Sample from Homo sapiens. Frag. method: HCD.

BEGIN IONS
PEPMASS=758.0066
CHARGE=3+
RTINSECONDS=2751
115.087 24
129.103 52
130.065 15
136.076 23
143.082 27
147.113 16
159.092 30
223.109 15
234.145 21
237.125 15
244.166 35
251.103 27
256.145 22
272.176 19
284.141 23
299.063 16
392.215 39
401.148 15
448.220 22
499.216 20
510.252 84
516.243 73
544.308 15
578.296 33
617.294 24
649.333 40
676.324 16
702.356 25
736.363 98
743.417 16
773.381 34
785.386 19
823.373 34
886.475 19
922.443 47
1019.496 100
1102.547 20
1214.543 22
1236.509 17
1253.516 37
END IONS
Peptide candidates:
1) AASNN[Deamidated]HQVGSGNDPWSAWSASK - unlikely, 30%
2) AASN[Deamidated]NHQVGSGNDPWSAWSASK - unlikely, 30%
3) AASNNHQ[Deamidated]VGSGNDPWSAWSASK - unlikely, 25%
Protein: Sorting nexin-9 (SNX9, Q9Y5X1) | Location: 94-115 | Species: Homo sapiens | Precursor neutral mass: 2270.998 Da
Fragment matches (top candidate): 115.087 = a2, 129.103 = y1-H2O, 143.082 = b2, 147.113 = y1, 159.092 = W immonium, 234.145 = y2, 256.145 = internal-PW-CO, 284.141 = internal-PW, 392.215 = y4, 510.252 = y9++, 578.296 = y5, 649.333 = y6, 736.363 = y7, 823.373 = b8, 922.443 = y8, 1019.496 = y9, 1253.516 = b13